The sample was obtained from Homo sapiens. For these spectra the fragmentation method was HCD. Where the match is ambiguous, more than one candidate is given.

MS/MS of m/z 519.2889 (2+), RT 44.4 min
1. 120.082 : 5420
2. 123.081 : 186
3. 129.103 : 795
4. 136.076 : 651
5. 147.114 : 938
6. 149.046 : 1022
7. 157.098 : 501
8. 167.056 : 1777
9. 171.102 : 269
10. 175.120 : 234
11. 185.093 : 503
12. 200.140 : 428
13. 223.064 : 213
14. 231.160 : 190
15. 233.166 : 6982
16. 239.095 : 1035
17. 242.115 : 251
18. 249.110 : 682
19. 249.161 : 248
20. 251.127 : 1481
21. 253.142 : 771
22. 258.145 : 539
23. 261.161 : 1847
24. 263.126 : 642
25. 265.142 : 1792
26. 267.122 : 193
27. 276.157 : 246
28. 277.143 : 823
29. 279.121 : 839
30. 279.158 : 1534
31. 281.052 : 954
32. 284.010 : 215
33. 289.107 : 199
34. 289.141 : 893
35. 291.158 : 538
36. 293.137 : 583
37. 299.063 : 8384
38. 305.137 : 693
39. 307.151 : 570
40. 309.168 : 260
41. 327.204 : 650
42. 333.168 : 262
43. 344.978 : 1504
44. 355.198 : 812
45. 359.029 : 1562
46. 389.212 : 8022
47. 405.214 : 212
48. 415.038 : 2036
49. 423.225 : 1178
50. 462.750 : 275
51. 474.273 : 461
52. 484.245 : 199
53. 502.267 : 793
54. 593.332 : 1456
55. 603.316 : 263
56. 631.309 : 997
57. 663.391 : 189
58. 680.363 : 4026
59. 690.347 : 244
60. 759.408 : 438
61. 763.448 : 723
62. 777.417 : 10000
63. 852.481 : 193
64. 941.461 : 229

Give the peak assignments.
y(1) +K: 147.114
y(2) +E: 276.157
y(3) +F: 423.225
y(5) +GL: 593.332
y(6) +S: 680.363
y(7) +P: 777.417
y(7)++: 389.212
y(8)++ +F: 462.750
b(2) +LF: 261.161
b(5) +PSG: 502.267
y(1)-H2O: 129.103
y(2)-H2O: 258.145
y(3)-H2O: 405.214
y(7)-H2O: 759.408
a(2): 233.166
a(5): 474.273
internal PS-CO: 157.098
internal PS: 185.093
internal PSG: 242.115
internal PSGL: 355.198
internal PSGLFE: 631.309
immonium F: 120.082

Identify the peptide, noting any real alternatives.
LFPSGLFEK
Assignment confidence: confident
Runners-up: none close

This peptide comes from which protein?
Small ribosomal subunit protein uS9m (MRPS9, P82933), residues 111 to 119.

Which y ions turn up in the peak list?
y1, y2, y3, y5, y6, y7 and y8.

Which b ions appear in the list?
b2 and b5.

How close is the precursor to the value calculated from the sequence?
That is an error of +3.8 ppm, since the calculated m/z is 519.2869.